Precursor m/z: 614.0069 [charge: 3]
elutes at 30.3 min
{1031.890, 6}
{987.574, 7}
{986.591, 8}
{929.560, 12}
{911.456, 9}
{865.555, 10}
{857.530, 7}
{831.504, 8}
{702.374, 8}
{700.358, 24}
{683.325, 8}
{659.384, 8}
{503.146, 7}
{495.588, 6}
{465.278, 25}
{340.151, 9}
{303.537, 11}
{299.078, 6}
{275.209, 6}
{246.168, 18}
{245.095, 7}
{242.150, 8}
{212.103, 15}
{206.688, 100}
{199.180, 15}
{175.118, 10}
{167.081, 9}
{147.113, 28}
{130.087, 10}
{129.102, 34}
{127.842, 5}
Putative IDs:
- KGEGLTNPNPM[+15.9949]VGAVLVK (60%)
Neutral mass: 1838.999 Da
Fragment ions: y1-H2O = 129.102 | y1 = 147.113 | y9^2 = 465.278 | b7 = 700.358 | y9 = 929.560 | y1-NH3 = 130.087 | y9-CH4SO = 865.555 | b9 = 911.456 | b7-NH3 = 683.325

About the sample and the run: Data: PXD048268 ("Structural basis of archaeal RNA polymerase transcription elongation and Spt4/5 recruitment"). Material from Pyrococcus furiosus was analysed. His-tag pulldown on MagneHis beads from lysed cells, acetone precipitation, SDS-PAGE with 23 gel slices, in-gel trypsin digestion, C18 nanoLC, Q Exactive HF DDA Top30; Mascot-merged results per lane. The sample: material: His-tag affinity eluate from cell lysate; genotype: His-tagged rpoD (RNA polymerase subunit D); treatment: pulldown bait: His-tagged RNA polymerase; time: 12 hours growth; medium: half-strength SME with yeast extract, peptone, pyruvate; setting: 95 °C, anaerobic. The digestion used trypsin. MS instrument: Q Exactive HF.